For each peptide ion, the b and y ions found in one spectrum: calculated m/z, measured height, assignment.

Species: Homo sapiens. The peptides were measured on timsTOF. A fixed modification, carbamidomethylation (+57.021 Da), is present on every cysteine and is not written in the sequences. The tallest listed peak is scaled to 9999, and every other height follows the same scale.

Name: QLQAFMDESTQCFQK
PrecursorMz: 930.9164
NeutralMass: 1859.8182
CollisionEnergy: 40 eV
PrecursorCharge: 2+
productMz: [422.240, 441.246, 582.270, 588.314, 719.354, 811.377, 898.409, 963.424, 1027.451, 1050.456, 1142.478, 1273.519, 1420.587, 1491.624]
intensity: [6908, 6420, 6586, 4797, 8861, 3901, 4228, 7319, 3332, 5122, 4309, 2276, 9999, 4877]
label: ["y3", "b4", "y4", "b5", "b6", "y6", "y7", "b8", "y8", "b9", "y9", "y10", "y11", "y12"]

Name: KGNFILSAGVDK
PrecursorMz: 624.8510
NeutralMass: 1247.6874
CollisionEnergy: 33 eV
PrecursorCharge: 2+
productMz: [262.140, 300.167, 361.208, 418.230, 447.235, 489.267, 560.319, 576.299, 673.403, 689.383, 760.435, 802.467, 831.472, 888.494, 949.535, 987.562, 1063.578, 1102.589, 1120.600]
intensity: [5317, 3352, 3005, 2890, 4277, 3930, 4450, 7050, 2832, 2773, 2773, 3296, 2428, 2081, 5493, 9999, 3237, 1676, 4797]
label: ["y2", "b3", "y3", "y4", "b4", "y5", "b5", "y6", "b6", "y7", "b7", "y8", "b8", "b9", "y9", "b10", "y10", "b11", "y11"]

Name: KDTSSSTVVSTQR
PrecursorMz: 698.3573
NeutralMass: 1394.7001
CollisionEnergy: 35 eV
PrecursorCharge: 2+
productMz: [345.177, 404.225, 491.257, 519.241, 590.326, 707.321, 790.442, 877.474, 905.457, 964.506, 1051.538, 1093.537, 1152.585, 1267.612]
intensity: [5390, 4694, 4348, 5737, 7997, 9999, 8695, 5390, 7045, 5219, 6694, 4260, 6523, 5219]
label: ["b3", "y3", "y4", "b5", "y5", "b7", "y7", "y8", "b9", "y9", "y10", "b11", "y11", "y12"]

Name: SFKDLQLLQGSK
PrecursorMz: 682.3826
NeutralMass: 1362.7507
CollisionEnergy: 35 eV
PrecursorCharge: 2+
productMz: [419.225, 478.230, 532.309, 645.393, 719.372, 886.536, 1001.563, 1129.658]
intensity: [8305, 9535, 9691, 9999, 4921, 6308, 5844, 5156]
label: ["y4", "b4", "y5", "y6", "b6", "y8", "y9", "y10"]

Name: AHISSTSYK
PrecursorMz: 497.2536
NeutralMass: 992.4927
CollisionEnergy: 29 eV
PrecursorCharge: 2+
productMz: [209.103, 322.187, 498.256, 585.288, 672.320, 785.404, 847.394, 922.463]
intensity: [6679, 4450, 1871, 2419, 8256, 9999, 1710, 2323]
label: ["b2", "b3", "y4", "y5", "y6", "y7", "b8", "y8"]

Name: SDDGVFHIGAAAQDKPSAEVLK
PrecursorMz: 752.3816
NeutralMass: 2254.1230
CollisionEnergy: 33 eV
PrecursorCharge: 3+
productMz: [375.115, 474.183, 743.430, 758.310, 817.947, 871.394, 891.481, 998.474, 999.453, 1027.039, 1070.490, 1114.610, 1141.527, 1384.613]
intensity: [7206, 5781, 9999, 4545, 5585, 3896, 6362, 5585, 6884, 5322, 2142, 1817, 2013, 4025]
label: ["b4", "b5", "y7", "b7", "y16^2", "b8", "y17^2", "b20^2", "b10", "y20^2", "b11", "y10", "b12", "b14"]

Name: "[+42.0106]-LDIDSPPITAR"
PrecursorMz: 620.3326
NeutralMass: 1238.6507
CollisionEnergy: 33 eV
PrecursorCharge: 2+
productMz: [246.156, 271.129, 347.204, 384.213, 460.288, 499.240, 557.341, 586.272, 654.393, 741.425, 780.377, 856.452, 893.461, 969.536, 1084.563]
intensity: [1262, 2012, 1361, 710, 1440, 4912, 3215, 3056, 9999, 9311, 1025, 9389, 828, 3156, 2110]
label: ["y2", "b2", "y3", "b3", "y4", "b4", "y5", "b5", "y6", "y7", "b7", "y8", "b8", "y9", "y10"]

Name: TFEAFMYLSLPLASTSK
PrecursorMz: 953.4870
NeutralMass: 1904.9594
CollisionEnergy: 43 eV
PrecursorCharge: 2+
productMz: [249.123, 335.193, 378.166, 422.225, 449.203, 596.271, 606.346, 703.398, 727.312, 816.483, 890.375, 903.515, 1003.459, 1016.599, 1090.491, 1179.662, 1310.702]
intensity: [4108, 2863, 4067, 3569, 7802, 3859, 7343, 9999, 1369, 2780, 1826, 5683, 1452, 1494, 2573, 1867, 4316]
label: ["b2", "y3", "b3", "y4", "b4", "b5", "y6", "y7", "b6", "y8", "b7", "y9", "b8", "y10", "b9", "y11", "y12"]

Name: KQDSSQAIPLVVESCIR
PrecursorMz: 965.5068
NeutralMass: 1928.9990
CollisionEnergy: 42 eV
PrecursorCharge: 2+
productMz: [535.266, 664.308, 745.348, 858.432, 1072.582, 1167.637]
intensity: [6572, 9999, 5000, 3425, 2593, 4353]
label: ["y4", "y5", "b7", "b8", "y9", "b11"]

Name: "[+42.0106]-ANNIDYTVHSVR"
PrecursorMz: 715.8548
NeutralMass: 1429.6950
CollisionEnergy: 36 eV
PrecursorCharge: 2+
productMz: [342.141, 361.219, 455.225, 498.278, 570.252, 597.347, 698.394, 733.315, 861.458, 976.485, 1089.569, 1203.612]
intensity: [4177, 7973, 3545, 9745, 9999, 9237, 6581, 8608, 6835, 9491, 6201, 7343]
label: ["b3", "y3", "b4", "y4", "b5", "y5", "y6", "b6", "y7", "y8", "y9", "y10"]

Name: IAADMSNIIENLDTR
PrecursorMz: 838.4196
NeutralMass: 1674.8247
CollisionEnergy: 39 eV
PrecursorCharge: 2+
productMz: [371.193, 391.194, 618.321, 703.308, 747.363, 816.392, 860.447, 929.476, 973.531, 1087.574, 1174.606, 1285.646, 1562.748]
intensity: [4172, 3166, 4316, 3957, 9999, 4604, 3669, 3022, 3310, 3381, 2230, 3740, 2590]
label: ["b4", "y3", "y5", "b7", "y6", "b8", "y7", "b9", "y8", "y9", "y10", "b12", "y14"]

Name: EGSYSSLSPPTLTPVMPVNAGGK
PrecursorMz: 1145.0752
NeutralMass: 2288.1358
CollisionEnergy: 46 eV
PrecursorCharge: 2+
productMz: [332.193, 524.199, 642.357, 811.347, 969.519, 1320.632, 1478.804]
intensity: [7499, 9999, 5893, 5268, 2232, 4821, 2411]
label: ["y4", "b5", "y7", "b8", "y10", "b13", "y15"]

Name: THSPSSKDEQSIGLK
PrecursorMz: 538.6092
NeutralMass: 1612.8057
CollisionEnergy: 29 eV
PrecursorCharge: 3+
productMz: [239.114, 260.197, 317.218, 323.200, 326.146, 387.721, 420.696, 430.302, 445.235, 485.217, 509.282, 510.231, 517.334, 552.798, 596.314, 597.263, 644.841, 645.393, 649.305, 677.815, 688.357, 725.358, 756.886, 774.436, 840.385, 889.463, 1017.557, 1097.486, 1104.589, 1191.622, 1354.623]
intensity: [3618, 3347, 4475, 5331, 9999, 4008, 6884, 5488, 6459, 5371, 6108, 5371, 3269, 7001, 3813, 2956, 3347, 4514, 2568, 2335, 4980, 2218, 3735, 2956, 3112, 2024, 2646, 1284, 2839, 3501, 2101]
label: ["b2", "y2", "y3", "y6^2", "b3", "y7^2", "b8^2", "y4", "y8^2", "b9^2", "y9^2", "b5", "y5", "y10^2", "y11^2", "b6", "y12^2", "y6", "b12^2", "b13^2", "y13^2", "b7", "y14^2", "y7", "b8", "y8", "y9", "b10", "y10", "y11", "b13"]